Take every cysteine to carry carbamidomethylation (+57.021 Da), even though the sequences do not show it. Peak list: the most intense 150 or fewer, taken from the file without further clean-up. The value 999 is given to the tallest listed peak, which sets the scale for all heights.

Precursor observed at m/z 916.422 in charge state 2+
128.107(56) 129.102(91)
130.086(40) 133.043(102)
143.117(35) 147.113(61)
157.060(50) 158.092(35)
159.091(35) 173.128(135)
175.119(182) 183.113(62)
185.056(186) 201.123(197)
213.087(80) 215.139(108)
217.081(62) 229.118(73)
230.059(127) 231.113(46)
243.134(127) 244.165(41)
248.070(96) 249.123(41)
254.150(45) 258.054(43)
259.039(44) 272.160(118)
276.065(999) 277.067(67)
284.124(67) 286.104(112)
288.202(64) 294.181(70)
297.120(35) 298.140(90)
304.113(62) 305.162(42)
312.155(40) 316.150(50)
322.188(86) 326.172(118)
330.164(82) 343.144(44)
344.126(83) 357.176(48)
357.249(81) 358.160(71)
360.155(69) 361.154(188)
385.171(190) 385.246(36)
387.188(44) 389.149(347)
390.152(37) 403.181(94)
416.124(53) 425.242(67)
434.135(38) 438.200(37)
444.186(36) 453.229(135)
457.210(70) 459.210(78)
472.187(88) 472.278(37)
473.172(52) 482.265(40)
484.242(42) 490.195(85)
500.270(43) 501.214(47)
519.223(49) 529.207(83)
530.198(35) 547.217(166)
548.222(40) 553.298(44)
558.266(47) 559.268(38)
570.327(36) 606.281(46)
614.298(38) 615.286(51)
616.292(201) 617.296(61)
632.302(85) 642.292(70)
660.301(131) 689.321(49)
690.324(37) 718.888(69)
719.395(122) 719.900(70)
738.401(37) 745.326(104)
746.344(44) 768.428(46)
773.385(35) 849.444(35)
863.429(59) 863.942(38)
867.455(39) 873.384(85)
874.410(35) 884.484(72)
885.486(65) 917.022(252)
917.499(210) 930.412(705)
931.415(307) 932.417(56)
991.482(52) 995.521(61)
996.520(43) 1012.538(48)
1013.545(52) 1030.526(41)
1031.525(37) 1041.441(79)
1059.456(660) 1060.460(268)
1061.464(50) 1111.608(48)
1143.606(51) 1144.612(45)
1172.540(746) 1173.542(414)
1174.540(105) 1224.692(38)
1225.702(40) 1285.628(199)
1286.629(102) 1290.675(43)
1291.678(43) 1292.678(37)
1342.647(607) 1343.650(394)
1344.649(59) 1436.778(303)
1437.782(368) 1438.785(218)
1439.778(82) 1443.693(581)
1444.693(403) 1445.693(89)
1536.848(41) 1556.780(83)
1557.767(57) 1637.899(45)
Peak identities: a(1) (133.043), y(1)-NH3 (158.092), y(1) (175.119), int. IT (215.139), int. DI (229.118), int. LE (243.134), a(2) (248.070), int. ITG-H2O (254.150), b(2)-H2O (258.054), int. ITG (272.160), b(2) (276.065), b(2) isotope (277.067), y(2)-NH3 (305.162), int. DIT-H2O (312.155), y(2) (322.188), int. DIT (330.164), a(3) (361.154), int. ITGL (385.246), int. DITG (387.188), b(3) (389.149), b(3) isotope (390.152), y(3) (453.229), b(4)-H2O (472.187), b(4) (490.195), a(5) (519.223), b(5)-H2O (529.207), b(5) (547.217), b(5) isotope (548.222), y(4) (616.292), y(4) isotope (617.296), a(6) (632.302), b(6)-H2O (642.292), b(6) (660.301), b(7) (773.385), y(6) (873.384), y(7) (930.412), y(7) isotope (931.415), y(7) 2nd isotope (932.417), y(8)-H2O (1041.441), y(8) (1059.456), y(8) isotope (1060.460), y(8) 2nd isotope (1061.464), y(9) (1172.540), y(9) isotope (1173.542), y(9) 2nd isotope (1174.540), y(10) (1285.628), y(10) isotope (1286.629), y(11) (1342.647), y(11) isotope (1343.650), y(11) 2nd isotope (1344.649), y(12) (1443.693), y(12) isotope (1444.693), y(12) 2nd isotope (1445.693), y(13) (1556.780)
First choice: CDITGLLEGQEYMFR - 0.99
Modified residues: only the fixed ones | Observed mass: 1830.829 Da
Likely interfering peptide: VTDSVTDLEFTVPDLVQGKEYLFK (3+), giving y(1) (147.113), b(2) (201.123), y(2) (294.181), b(3) (316.150), b(4) (403.181), y(4) (570.327), y(7) (884.484), y(9) (1111.608), y(10) (1224.692), y(12) (1436.778)

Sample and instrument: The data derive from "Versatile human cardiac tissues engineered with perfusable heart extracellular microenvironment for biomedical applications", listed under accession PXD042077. The analysed material came from Sus scrofa domesticus. The enzyme used for digestion was trypsin. Run on Q Exactive HF, fragmented with HCD.